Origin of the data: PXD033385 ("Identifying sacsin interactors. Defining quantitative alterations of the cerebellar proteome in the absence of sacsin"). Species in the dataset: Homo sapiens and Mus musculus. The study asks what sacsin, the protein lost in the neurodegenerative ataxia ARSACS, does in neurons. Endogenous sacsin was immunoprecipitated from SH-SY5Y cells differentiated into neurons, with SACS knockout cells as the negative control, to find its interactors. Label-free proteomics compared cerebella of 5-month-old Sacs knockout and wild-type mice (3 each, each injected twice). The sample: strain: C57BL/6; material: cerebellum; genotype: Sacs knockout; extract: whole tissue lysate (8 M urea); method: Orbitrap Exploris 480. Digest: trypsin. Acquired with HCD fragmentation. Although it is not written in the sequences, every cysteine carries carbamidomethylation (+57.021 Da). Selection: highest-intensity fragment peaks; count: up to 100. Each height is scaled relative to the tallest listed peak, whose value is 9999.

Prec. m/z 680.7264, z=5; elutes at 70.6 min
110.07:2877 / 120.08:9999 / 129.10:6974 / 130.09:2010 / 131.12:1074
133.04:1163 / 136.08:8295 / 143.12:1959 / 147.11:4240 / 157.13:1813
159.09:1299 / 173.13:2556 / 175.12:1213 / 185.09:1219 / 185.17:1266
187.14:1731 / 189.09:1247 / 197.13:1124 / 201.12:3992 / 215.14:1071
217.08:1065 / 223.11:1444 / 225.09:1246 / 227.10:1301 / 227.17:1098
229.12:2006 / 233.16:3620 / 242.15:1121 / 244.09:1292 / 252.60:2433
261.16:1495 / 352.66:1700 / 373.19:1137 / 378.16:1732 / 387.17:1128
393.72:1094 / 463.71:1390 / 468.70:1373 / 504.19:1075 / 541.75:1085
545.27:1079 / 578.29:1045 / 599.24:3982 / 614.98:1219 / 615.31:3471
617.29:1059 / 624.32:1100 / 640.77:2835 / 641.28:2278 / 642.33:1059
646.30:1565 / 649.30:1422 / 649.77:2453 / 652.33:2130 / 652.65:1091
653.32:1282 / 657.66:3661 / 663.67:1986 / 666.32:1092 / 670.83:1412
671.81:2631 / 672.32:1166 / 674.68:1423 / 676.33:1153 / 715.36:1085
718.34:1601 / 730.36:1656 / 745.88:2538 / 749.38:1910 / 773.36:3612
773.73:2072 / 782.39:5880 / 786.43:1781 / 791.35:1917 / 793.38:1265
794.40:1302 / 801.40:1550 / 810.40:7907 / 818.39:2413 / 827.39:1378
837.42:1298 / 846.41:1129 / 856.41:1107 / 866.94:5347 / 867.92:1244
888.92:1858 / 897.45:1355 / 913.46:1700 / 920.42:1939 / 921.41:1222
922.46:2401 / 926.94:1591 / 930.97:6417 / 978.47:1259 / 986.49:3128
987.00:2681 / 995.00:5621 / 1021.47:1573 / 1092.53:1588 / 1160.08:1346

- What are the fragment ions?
  Y immonium at 136.08, y13²⁺ at 810.40, y15²⁺ at 930.97, y16²⁺ at 995.00, y14²⁺ at 866.94, b10²⁺ at 599.24, y16-NH3²⁺ at 986.49, H immonium at 110.07, b11-H2O²⁺ at 640.77, y12²⁺ at 745.88, b11²⁺ at 649.77, b4²⁺ at 252.60, y15-NH3²⁺ at 922.46, y16³⁺ at 663.67, b7 at 791.35, b6²⁺ at 352.66, y13-H2O²⁺ at 801.40, b8-H2O²⁺ at 468.70, W immonium at 159.09, y27⁵⁺ at 653.32, y8 at 978.47, y1 at 175.12, b7-H2O²⁺ at 387.17, b9²⁺ at 541.75, b4 at 504.19, b5 at 617.29, y14³⁺ at 578.29

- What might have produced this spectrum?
  HNHDLSSYQDTIQQLENELRGTKWEMAR
How sure: 99%